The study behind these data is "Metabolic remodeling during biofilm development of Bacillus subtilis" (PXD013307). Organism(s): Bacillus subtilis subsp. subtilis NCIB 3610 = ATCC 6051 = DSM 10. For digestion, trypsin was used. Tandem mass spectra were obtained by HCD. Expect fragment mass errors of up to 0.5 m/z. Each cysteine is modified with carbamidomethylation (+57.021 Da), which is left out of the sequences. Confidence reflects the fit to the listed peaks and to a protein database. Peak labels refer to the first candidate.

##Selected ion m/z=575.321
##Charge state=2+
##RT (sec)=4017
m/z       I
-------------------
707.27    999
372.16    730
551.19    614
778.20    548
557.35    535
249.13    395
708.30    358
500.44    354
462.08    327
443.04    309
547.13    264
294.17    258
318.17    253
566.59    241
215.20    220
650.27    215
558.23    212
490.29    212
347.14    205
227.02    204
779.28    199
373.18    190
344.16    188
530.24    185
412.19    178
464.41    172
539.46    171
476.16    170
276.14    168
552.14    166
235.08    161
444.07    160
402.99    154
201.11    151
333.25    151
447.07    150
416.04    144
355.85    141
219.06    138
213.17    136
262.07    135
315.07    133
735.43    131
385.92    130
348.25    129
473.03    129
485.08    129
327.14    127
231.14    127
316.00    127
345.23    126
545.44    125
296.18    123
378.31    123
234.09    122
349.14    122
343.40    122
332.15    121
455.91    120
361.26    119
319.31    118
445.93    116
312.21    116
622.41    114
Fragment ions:
- 294.17: y2
- 551.19: y5
- 650.27: y6
- 707.27: y7
- 778.20: y8
- 372.16: b3
- 443.04: b4
- 344.16: a3
- 276.14: y2-H2O or y5²⁺
- 373.18: b3+i
- 552.14: y5+i
- 708.30: y7+i
- 779.28: y8+i
Rank 1: (pyro)-QLFAGVSGLFK (95%)
Mods: cyclisation to pyroglutamate on the N-terminus; Calculated mass: 1148.6230 Da; Cleavages seen: 5 of 10; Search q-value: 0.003; Protein: Polyketide synthase PksJ (pksJ, P40806); Taxon: Bacillus subtilis; Neutral mass: 1148.627 Da; Stretches of unproven order: Q1-F3, S7-L9, F10-K11